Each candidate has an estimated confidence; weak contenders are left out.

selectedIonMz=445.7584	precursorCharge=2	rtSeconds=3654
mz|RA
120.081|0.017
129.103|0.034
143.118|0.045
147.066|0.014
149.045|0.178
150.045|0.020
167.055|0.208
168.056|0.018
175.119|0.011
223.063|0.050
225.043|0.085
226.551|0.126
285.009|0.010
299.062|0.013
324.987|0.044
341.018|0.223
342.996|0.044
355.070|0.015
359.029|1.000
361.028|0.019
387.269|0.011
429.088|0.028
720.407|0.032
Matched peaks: 120.081 [immonium F], 143.118 [a2], 175.119 [y1], 387.269 [y3], 720.407 [y6]
Best candidate: GIGFELVR (90%)
Modified residues: none; Molecular formula: C41H67N11O11; Calculated monoisotopic mass: 889.5022 Da; Bonds covered: 3 of 7; Source protein: NAD-binding protein (FOMPIDRAFT_92899, S8F2Y1); Neutral mass: 889.502 Da; Stretches of unproven order: G1-I2, G3-E5, L6-V7

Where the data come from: Taxon: Fomitopsis pinicola. Protein cleavage by trypsin. Note that the instrument was Orbitrap Exploris 480.